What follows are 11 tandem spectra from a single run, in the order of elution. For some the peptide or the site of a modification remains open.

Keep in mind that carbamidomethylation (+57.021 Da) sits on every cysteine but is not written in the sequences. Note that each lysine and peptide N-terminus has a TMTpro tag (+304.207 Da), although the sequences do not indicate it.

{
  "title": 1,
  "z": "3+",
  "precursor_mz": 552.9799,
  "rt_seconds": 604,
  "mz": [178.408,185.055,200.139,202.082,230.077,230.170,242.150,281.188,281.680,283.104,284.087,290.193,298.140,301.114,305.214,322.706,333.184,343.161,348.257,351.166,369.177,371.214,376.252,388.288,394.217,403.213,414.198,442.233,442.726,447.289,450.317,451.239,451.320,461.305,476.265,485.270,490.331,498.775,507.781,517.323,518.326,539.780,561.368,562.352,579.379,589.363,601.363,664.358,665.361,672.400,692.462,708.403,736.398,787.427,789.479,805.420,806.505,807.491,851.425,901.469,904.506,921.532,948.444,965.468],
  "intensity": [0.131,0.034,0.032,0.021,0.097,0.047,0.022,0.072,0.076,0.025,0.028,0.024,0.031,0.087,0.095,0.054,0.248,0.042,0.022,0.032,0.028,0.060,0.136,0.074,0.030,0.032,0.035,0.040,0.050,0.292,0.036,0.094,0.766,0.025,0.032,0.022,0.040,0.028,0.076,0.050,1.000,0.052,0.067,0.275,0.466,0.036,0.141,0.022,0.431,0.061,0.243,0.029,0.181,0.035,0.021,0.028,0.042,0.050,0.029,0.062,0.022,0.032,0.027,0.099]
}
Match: AAAM(+15.99)AN(+0.98)NLQK
Posterior probability: 90%
Close rivals: AAAM(+15.99)ANN(+0.98)LQK (prob. 5%)
Share of listed intensity explained: 76%; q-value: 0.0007; Species: Homo sapiens
Fragment matches, taking the likeliest candidate: b3 (518.326), y1 (451.320), y2 (579.379), b4 (665.361), b2 (447.289), y2-NH3 (562.352), y3 (692.462), b5 (736.398), b4-CH4SO (601.363), b1 (376.252), b7 (965.468), int N(+0.98)N (230.077), tag ion (305.214), int AN(+0.98)N (301.114), y2-NH3²⁺ (281.680), y2-H2O (561.368), b7-CH4SO (901.469), b5-CH4SO (672.400), y4 (806.505), int N(+0.98)NL (343.161), a3 (490.331), int AN(+0.98)NL (414.198), b6-CH4SO (787.427), y5 (921.532), a5 (708.403), b6 (851.425), b7-NH3 (948.444), y2²⁺ (290.193), int LQ (242.150), y5-NH3 (904.506), a1 (348.257), int N(+0.98)N-CO (202.082), y4-NH3 (789.479)

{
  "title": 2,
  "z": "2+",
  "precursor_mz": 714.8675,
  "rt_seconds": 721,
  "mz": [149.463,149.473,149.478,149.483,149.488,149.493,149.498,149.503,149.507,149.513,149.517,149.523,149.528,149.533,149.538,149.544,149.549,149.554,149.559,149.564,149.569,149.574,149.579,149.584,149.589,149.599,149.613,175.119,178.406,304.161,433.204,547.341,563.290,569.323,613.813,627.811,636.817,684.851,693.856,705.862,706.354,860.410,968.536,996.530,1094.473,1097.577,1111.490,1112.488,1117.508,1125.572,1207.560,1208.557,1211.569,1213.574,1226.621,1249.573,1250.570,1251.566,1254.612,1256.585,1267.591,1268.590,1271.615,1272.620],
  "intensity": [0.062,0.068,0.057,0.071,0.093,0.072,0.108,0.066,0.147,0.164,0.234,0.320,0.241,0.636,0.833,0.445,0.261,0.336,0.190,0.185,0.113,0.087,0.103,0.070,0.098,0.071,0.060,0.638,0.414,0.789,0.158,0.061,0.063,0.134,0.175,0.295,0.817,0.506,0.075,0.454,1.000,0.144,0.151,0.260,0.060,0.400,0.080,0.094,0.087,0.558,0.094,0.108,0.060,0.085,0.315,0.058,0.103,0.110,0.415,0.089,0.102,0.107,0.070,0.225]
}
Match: LEVQAEEER and a sodium ion in place of a proton (+21.982 Da), position not fixed by the fragments
Posterior probability: 90%
Species: Homo sapiens
Fragment matches: parent-NH3²⁺ (706.354), y2 (304.161), y1 (175.119), b7 (1125.572), parent-H2O²⁺ (705.862), b8 (1254.612), a7 (1097.577), a8 (1226.621), b6 (996.530), y3 (433.204), a6 (968.536), b2 (547.341)

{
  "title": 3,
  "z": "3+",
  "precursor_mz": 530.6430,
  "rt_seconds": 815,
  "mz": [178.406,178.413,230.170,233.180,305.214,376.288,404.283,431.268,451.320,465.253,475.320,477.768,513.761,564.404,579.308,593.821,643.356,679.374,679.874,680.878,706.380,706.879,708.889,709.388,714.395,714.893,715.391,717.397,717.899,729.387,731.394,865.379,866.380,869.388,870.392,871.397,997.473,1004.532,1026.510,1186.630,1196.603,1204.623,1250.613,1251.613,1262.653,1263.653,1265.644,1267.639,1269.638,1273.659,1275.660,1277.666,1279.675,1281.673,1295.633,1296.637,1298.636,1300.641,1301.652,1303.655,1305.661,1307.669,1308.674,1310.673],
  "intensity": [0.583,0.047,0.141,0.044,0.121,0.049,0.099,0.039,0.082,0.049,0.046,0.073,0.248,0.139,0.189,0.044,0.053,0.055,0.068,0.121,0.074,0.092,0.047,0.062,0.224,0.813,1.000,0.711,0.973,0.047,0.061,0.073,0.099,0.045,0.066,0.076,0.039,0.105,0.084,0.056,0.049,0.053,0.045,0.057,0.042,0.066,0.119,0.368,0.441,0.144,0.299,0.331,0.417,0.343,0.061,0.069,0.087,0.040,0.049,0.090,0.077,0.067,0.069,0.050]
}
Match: unassigned

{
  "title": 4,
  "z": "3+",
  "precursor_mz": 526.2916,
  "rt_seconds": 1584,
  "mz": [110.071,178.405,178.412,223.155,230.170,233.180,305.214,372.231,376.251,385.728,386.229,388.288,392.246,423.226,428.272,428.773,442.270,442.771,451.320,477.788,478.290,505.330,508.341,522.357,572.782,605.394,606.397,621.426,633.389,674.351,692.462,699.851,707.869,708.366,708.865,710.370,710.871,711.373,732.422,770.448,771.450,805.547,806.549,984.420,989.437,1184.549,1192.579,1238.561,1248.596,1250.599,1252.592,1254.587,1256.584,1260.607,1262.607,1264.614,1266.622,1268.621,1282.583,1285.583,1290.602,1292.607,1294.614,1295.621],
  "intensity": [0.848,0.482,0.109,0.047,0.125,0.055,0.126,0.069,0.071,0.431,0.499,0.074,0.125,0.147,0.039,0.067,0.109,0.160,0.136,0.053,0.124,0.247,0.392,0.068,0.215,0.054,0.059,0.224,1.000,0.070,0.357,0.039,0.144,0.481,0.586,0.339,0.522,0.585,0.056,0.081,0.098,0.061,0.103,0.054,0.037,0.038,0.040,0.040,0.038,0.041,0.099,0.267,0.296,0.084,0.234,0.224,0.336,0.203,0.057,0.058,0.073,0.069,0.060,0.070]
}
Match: not identified

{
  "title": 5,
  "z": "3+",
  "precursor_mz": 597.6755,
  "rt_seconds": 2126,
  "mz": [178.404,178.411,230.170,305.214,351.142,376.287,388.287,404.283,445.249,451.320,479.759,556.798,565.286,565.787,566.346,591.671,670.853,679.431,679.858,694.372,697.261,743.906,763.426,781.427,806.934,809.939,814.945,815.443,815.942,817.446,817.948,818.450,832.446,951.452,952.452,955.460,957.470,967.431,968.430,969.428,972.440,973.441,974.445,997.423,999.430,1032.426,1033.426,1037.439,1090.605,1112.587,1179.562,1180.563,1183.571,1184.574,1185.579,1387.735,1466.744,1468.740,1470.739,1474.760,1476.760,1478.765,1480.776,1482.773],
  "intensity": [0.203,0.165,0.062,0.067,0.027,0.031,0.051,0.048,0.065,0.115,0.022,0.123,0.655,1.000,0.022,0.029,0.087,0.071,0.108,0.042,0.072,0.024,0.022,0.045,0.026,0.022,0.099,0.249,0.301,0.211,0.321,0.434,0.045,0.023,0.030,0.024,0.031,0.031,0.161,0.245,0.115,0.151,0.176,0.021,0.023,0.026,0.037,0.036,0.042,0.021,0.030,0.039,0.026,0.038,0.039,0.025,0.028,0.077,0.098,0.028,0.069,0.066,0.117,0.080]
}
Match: VSGSQIVDIDK, carrying a sodium ion in place of a proton (+21.982 Da) at an undetermined site
Posterior probability: 40%
Fragment matches: y1 (451.320), y3 (679.431), tag ion (305.214), b1 (404.283), y10²⁺ (694.372), a1 (376.287), parent-H2O³⁺ (591.671), y10 (1387.735), y2 (566.346), b5 (763.426), b8 (1112.587)

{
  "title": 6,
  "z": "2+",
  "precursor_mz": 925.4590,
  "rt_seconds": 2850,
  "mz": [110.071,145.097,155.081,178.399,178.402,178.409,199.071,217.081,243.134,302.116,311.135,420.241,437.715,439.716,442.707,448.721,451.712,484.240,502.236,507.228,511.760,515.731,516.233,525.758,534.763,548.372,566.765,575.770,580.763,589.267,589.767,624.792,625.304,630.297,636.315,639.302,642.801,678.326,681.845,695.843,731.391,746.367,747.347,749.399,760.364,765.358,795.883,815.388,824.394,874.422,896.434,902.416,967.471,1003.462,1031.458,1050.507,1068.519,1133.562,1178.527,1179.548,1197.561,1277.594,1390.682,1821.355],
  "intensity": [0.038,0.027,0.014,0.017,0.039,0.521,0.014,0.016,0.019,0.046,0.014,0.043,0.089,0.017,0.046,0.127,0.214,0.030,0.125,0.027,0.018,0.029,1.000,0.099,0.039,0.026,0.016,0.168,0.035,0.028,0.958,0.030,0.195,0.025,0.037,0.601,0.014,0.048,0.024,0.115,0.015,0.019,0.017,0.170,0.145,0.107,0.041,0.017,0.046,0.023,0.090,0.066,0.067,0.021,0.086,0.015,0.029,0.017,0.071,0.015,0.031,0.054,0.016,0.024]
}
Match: DEESHEFVIEAGAL
Posterior probability: 99%
Share of listed intensity explained: 42%; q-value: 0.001; Species: Homo sapiens; Specificity: one end was not made by the enzyme
Fragment matches: b7²⁺ (589.767), b8²⁺ (639.302), b10²⁺ (760.364), b9²⁺ (695.843), b4 (765.358), b6 (1031.458), b7 (1178.527), b5 (902.416), b8 (1277.594), b3 (678.326), b12²⁺ (824.394), b1 (420.241), b11²⁺ (795.883), imm. H (110.071), b7-H2O²⁺ (580.763), b8-H2O²⁺ (630.297), a5 (874.422), a6 (1003.462), int IE (243.134), b4-H2O (747.347), b12-H2O²⁺ (815.388), b9 (1390.682), int ES (217.081), int ES-H2O (199.071)

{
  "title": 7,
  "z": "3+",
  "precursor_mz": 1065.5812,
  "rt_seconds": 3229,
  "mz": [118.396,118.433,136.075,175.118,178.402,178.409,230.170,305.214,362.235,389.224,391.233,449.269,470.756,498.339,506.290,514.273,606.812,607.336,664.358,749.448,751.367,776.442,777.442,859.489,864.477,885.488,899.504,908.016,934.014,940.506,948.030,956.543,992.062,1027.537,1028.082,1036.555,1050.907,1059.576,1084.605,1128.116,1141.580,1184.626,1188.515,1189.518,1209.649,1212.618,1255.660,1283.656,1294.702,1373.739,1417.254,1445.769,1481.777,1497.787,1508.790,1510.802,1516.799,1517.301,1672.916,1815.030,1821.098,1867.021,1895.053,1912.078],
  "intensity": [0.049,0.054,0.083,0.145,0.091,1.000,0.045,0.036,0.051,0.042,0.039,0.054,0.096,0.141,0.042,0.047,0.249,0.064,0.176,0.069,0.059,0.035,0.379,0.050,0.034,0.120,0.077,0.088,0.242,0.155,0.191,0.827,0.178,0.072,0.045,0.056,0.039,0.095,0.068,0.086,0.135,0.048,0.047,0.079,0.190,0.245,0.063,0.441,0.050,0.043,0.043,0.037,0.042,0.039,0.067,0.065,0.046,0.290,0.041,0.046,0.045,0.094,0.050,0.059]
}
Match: GSGTGIYSNAAPPPVTYQGNLYR(+28.03)PLLR
Posterior probability: 75%
Fragment matches: y16²⁺ (956.543), b11 (1283.656), b6 (777.442), b10 (1212.618), y16-NH3²⁺ (948.030), y21²⁺ (1209.649), y17²⁺ (992.062), b5 (664.358), b7 (940.506), y1 (175.118), y4 (498.339), b9 (1141.580), parent-H2O³⁺ (1059.576), y15²⁺ (908.016), y20²⁺ (1128.116), imm. Y (136.075), y15-NH3²⁺ (899.504), b8 (1027.537), a6 (749.448), y19²⁺ (1084.605), b26²⁺ (1510.802), b4 (607.336), a11 (1255.660), y16 (1912.078), b2 (449.269), b1 (362.235), y16-NH3 (1895.053), y23²⁺ (1294.702), y14²⁺ (859.489), a10 (1184.626), y15 (1815.030), y25²⁺ (1373.739), y26²⁺ (1417.254), b3 (506.290), int PPPV (391.233), tag ion (305.214)

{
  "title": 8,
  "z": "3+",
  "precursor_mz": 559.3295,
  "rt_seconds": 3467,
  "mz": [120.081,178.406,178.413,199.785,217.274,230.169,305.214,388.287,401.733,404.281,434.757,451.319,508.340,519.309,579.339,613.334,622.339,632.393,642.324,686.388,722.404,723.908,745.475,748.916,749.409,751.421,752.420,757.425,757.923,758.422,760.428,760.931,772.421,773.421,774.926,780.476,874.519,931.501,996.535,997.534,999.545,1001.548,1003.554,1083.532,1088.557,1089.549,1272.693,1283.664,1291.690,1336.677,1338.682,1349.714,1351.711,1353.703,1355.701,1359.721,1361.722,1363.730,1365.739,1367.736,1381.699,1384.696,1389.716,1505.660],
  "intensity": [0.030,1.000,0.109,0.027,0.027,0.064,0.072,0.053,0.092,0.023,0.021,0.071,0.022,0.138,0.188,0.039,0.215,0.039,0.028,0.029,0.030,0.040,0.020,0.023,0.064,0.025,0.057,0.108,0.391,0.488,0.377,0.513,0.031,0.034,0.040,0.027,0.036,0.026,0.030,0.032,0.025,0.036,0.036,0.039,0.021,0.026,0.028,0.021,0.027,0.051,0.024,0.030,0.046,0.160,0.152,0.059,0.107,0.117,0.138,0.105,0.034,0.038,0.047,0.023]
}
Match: VDLIELSEK, carrying a sodium ion in place of a proton (+21.982 Da) at an undetermined site
Posterior probability: 40%
Fragment matches: y7²⁺ (579.339), b2 (519.309), y4²⁺ (401.733), tag ion (305.214), y1 (451.319), b3 (632.393), b5 (874.519), y8 (1272.693), y5 (931.501), b1 (404.281), b4 (745.475)

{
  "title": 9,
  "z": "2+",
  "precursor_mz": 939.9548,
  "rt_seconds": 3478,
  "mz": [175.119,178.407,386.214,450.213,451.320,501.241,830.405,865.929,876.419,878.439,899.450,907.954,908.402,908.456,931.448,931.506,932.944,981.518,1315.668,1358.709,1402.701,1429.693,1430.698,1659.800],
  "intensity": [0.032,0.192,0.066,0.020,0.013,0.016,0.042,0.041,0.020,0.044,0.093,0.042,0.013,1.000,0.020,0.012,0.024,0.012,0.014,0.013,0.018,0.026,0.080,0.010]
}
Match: SWFEPLVEDM(+15.99)QR and a sodium ion in place of a proton (+21.982 Da), position not fixed by the fragments
Posterior probability: 40%
Fragment matches: y3-CH4SO (386.214), parent-CH4SO²⁺ (907.954), y1 (175.119), b9 (1429.693), b4 (876.419), parent-NH3²⁺ (931.448), y3 (450.213), y4-CH4SO (501.241)

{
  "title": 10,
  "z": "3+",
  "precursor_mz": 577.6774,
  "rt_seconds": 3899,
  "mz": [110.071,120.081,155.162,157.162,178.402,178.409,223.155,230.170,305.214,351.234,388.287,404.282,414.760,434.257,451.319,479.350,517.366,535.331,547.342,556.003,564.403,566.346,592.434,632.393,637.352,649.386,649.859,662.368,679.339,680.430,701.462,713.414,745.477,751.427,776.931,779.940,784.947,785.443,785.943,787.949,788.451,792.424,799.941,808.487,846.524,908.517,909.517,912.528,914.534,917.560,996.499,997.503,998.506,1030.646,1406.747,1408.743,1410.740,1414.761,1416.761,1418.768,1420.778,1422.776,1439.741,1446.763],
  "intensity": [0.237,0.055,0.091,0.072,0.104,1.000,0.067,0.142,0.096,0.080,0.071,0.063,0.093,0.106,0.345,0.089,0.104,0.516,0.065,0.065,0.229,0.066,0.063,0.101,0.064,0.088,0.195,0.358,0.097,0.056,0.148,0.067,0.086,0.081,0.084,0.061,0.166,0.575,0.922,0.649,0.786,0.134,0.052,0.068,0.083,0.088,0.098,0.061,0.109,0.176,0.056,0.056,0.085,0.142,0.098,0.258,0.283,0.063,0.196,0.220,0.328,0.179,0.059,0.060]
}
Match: unknown

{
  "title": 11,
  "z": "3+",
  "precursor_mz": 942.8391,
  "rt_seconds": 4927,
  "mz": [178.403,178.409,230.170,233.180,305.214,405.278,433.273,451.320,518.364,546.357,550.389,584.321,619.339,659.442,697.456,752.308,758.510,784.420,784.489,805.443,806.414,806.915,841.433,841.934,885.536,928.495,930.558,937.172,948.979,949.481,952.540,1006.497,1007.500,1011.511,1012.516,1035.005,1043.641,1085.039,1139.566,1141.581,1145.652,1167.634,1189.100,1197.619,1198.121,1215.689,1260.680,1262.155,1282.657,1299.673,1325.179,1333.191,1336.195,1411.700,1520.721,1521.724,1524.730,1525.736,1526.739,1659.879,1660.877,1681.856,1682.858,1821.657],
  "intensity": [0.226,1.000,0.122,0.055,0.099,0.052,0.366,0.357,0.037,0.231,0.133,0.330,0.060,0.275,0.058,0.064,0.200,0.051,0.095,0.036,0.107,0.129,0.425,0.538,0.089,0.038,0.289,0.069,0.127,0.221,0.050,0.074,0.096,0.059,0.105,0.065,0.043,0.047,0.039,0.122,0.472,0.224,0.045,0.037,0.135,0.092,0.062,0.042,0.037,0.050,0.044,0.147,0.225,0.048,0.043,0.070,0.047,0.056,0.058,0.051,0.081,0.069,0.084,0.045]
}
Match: QILVGDIGDTVEDPYTSFVK + a sodium ion in place of a proton (+21.982 Da) (site open)
Posterior probability: 90%
Species: Homo sapiens
Fragment matches: y7 (1145.652), b1 (433.273), y1 (451.320), b6 (930.558), b3 (659.442), b2 (546.357), y14²⁺ 13C (949.481), b4 (758.510), y2 (550.389), y11²⁺ 13C (806.915), y14²⁺ (948.979), y11²⁺ (806.414), tag ion (305.214), y4 (784.489), b9 (1215.689), y5 (885.536), b13 13C (1682.858), y15²⁺ (1006.497), parent-NH3³⁺ (937.172), b13 (1681.856), y16²⁺ (1035.005), y3 (697.456), a1 (405.278), y9 (1411.700), y19-NH3²⁺ (1189.100), b7 (1043.641), a2 (518.364), y19²⁺ (1197.619), y8 (1282.657)

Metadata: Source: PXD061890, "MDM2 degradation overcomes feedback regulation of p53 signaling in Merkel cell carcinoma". The sample was prepared from Homo sapiens. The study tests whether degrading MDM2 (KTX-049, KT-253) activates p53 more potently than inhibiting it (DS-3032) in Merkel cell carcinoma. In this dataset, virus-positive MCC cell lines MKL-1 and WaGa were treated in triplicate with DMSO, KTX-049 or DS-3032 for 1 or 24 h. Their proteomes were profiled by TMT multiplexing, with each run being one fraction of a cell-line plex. Enzyme: trypsin. Fragmentation: HCD; instrument: Orbitrap Fusion Lumos.